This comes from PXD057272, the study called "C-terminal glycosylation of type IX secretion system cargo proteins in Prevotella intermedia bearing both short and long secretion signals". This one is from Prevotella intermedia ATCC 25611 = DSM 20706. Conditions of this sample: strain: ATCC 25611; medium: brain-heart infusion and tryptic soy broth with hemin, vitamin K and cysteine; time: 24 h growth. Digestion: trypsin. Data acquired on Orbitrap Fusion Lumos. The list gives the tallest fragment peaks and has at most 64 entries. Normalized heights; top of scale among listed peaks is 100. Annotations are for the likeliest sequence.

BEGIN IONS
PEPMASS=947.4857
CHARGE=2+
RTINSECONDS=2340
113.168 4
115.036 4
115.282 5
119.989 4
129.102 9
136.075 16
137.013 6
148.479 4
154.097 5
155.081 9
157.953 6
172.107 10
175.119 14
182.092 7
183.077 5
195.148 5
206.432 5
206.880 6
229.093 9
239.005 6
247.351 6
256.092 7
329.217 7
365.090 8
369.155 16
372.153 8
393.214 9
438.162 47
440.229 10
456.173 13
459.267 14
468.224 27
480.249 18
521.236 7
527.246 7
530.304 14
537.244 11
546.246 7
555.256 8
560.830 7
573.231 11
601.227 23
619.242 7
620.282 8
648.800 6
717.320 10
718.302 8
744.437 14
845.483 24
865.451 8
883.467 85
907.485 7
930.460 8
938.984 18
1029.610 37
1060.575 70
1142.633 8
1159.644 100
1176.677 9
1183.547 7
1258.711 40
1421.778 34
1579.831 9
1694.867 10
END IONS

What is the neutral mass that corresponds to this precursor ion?
1892.957 Da; that is (m/z − 1.00728) times 2.

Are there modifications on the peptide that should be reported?
The answer is no.

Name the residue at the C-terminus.
R, arginine.

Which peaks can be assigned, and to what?
- 175.12: y1
- 459.27: y4
- 530.30: y5
- 744.44: y7
- 845.48: y8
- 1060.58: y10
- 1159.64: y11
- 1258.71: y12
- 1421.78: y13
- 1579.83: y15
- 1694.87: y16
- 883.47: y17++
- 372.15: b4
- 182.09: b2-H2O
- 183.08: b2-NH3
- 456.17: b5-NH3
- 619.24: b6-NH3
- 717.32: b7-H2O
- 718.30: b7-NH3
- 172.11: a2
- 938.98: precursor-NH3++
- 136.08: imm Y

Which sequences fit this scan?
QADGTYVVNTTTLAANVR [99%]